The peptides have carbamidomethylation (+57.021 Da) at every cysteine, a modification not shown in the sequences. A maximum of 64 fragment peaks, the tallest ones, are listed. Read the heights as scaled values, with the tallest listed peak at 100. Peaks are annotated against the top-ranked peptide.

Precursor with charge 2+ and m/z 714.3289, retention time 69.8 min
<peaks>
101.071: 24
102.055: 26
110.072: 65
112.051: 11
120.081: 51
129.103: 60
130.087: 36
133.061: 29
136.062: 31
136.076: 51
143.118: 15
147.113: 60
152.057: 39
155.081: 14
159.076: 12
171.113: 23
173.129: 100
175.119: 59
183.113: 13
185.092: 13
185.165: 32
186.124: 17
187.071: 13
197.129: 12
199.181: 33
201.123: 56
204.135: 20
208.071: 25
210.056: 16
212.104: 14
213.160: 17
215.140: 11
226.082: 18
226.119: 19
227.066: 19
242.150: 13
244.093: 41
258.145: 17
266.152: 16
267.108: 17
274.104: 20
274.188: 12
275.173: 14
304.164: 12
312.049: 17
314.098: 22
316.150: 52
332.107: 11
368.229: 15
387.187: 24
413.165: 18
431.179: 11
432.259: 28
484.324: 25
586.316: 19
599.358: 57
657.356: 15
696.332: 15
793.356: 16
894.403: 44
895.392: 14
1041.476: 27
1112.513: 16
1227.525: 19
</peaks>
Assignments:
* 147.113 = y1 +K
* 432.259 = y3 +ER
* 793.356 = y6 +MDD
* 894.403 = y7 +T
* 1041.476 = y8 +F
* 1112.513 = y9 +A
* 1227.525 = y10 +D
* 201.123 = b2 +SL
* 316.150 = b3 +D
* 387.187 = b4 +A
* 129.103 = y1-H2O
* 130.087 = y1-NH3
* 183.113 = b2-H2O
* 173.129 = a2
* 102.055 = imm. E
* 120.081 = imm. F
Possible identities:
* SLDAFTMDDERK, 0.99
Mods: none
Molecular formula: C59H94N16O23S
Monoisotopic mass: 1426.6398 Da
Error: +2.4 ppm
Protein match: Vacuolar protein sorting-associated protein 13 (vps-13a, Q94010)

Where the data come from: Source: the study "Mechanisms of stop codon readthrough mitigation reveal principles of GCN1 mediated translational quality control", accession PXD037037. Species in the dataset: Caenorhabditis elegans and Homo sapiens. Protease used: trypsin. Fragmentation: HCD; instrument: Q Exactive HF.